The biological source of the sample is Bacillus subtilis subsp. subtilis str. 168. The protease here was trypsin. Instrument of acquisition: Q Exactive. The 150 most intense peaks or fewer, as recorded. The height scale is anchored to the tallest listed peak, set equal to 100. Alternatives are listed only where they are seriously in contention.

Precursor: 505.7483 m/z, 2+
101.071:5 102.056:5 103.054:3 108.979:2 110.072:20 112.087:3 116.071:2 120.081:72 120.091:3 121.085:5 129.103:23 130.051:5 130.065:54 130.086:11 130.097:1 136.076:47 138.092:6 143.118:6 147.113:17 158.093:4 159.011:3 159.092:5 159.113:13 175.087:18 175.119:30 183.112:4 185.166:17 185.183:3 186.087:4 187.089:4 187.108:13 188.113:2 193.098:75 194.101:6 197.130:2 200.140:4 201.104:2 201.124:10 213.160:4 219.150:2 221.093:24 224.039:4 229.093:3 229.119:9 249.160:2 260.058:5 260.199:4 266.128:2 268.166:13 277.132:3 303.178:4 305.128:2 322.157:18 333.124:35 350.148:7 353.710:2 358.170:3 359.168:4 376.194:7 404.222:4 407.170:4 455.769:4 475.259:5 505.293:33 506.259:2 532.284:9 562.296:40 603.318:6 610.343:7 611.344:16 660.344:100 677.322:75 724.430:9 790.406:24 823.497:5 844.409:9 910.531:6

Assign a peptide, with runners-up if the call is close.
GYIDSVNSR
Confidence: almost certain

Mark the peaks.
175.119 = y1; 376.194 = y3; 475.259 = y4; 562.296 = y5; 677.322 = y6; 790.406 = y7; 221.093 = b2; 158.093 = y1-NH3; 359.168 = y3-NH3; 193.098 = a2; 112.087 = imm. R-NH3; 136.076 = imm. Y; 194.101 = a2+i

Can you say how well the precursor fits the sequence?
Theoretical m/z = 505.7487, thus error = -0.8 ppm.